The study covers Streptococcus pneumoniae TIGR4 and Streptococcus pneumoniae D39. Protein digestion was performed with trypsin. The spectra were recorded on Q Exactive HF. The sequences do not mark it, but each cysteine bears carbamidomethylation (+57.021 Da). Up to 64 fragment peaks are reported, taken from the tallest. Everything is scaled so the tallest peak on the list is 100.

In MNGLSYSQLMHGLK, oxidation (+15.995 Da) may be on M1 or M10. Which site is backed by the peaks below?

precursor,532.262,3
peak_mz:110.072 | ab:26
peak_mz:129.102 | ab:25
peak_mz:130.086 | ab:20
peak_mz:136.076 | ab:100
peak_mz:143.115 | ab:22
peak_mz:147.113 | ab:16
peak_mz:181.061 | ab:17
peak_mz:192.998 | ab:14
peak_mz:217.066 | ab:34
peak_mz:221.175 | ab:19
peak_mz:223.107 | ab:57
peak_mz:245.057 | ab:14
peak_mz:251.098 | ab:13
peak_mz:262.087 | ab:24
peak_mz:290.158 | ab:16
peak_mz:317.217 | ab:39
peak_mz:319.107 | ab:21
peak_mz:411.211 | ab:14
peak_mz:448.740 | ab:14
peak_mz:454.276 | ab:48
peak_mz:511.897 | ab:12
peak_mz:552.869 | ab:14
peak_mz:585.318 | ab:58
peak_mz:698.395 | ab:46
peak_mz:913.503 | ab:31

The modified residue is M1: M[Oxidation]NGLSYSQLMHGLK. M1, not M10, is consistent with y5 at 585.318, y6 at 698.395 and y8 at 913.503.

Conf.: high
Fragment matches:
- 147.113: y1
- 317.217: y3
- 454.276: y4
- 585.318: y5
- 698.395: y6
- 913.503: y8
- 262.087: b2
- 319.107: b3
- 129.102: y1-H2O
- 130.086: y1-NH3
- 448.740: y8-NH3++
- 245.057: b2-NH3
- 110.072: imm H
- 136.076: imm Y